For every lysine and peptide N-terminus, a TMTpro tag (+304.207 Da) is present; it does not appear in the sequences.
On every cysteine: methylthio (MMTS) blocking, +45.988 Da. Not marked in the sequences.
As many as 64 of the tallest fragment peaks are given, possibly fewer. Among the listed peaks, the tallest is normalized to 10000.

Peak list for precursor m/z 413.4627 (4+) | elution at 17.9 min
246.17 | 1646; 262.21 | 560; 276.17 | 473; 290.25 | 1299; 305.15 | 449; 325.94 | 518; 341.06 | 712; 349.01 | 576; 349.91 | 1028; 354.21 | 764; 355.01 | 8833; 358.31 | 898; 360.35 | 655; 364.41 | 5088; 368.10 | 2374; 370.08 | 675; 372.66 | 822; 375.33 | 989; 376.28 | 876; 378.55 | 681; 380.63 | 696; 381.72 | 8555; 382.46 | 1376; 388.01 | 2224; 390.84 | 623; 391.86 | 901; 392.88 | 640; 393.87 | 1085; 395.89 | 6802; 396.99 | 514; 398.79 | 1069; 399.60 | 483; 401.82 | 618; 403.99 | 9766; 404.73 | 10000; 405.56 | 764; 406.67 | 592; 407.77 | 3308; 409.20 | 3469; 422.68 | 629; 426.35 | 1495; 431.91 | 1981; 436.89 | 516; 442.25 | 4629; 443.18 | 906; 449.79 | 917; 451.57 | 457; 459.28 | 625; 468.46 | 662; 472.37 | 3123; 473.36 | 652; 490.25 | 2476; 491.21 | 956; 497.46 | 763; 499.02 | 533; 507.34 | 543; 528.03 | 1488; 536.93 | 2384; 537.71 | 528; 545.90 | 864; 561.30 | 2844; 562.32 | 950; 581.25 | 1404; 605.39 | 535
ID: HHEASSHADISR
Probability: 99%
Molecular formula: C62[13C]7H108N22[15N]2O23 | Monoisotopic mass: 1649.8195 Da | Error: +1.3 ppm | Backbone bonds with an ion: 8 of 11 | Organism: Homo sapiens | Neutral mass: 1649.822 Da | Residues whose order the peaks leave open: A4-S6, S11-R12
Fragment matches:
246.17 | 1646 unassigned; 262.21 | 560 y2; 276.17 | 473 unassigned; 290.25 | 1299 b2++; 305.15 | 449 unassigned; 325.94 | 518 unassigned; 341.06 | 712 unassigned; 349.01 | 576 unassigned; 349.91 | 1028 y6++; 354.21 | 764 unassigned; 355.01 | 8833 b3++; 358.31 | 898 unassigned; 360.35 | 655 unassigned; 364.41 | 5088 b7+++; 368.10 | 2374 unassigned; 370.08 | 675 unassigned; 372.66 | 822 unassigned; 375.33 | 989 y3; 376.28 | 876 unassigned; 378.55 | 681 unassigned; 380.63 | 696 unassigned; 381.72 | 8555 unassigned; 382.46 | 1376 unassigned; 388.01 | 2224 unassigned; 390.84 | 623 unassigned; 391.86 | 901 unassigned; 392.88 | 640 unassigned; 393.87 | 1085 unassigned; 395.89 | 6802 unassigned; 396.99 | 514 unassigned; 398.79 | 1069 unassigned; 399.60 | 483 unassigned; 401.82 | 618 unassigned; 403.99 | 9766 y11+++; 404.73 | 10000 unassigned; 405.56 | 764 unassigned; 406.67 | 592 unassigned; 407.77 | 3308 unassigned; 409.20 | 3469 p-H2O++++; 422.68 | 629 unassigned; 426.35 | 1495 unassigned; 431.91 | 1981 unassigned; 436.89 | 516 unassigned; 442.25 | 4629 b1; 443.18 | 906 b1 13C; 449.79 | 917 unassigned; 451.57 | 457 unassigned; 459.28 | 625 unassigned; 468.46 | 662 unassigned; 472.37 | 3123 y9++; 473.36 | 652 unassigned; 490.25 | 2476 y4; 491.21 | 956 y4 13C; 497.46 | 763 unassigned; 499.02 | 533 unassigned; 507.34 | 543 unassigned; 528.03 | 1488 unassigned; 536.93 | 2384 y10++ or b7-H2O++; 537.71 | 528 unassigned; 545.90 | 864 b7++; 561.30 | 2844 y5; 562.32 | 950 y5 13C; 581.25 | 1404 b8++; 605.39 | 535 unassigned

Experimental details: Origin (species): Homo sapiens. Sample details: strain: neuroblastoma cell line expressing inducible ALK-BirA*; material: cells; extract: streptavidin pull-down of biotinylated proteins. Enzyme: trypsin. Spectra were acquired by CID fragmentation; the instrument was Orbitrap Fusion Lumos. Expect fragment mass errors of up to 0.5 m/z.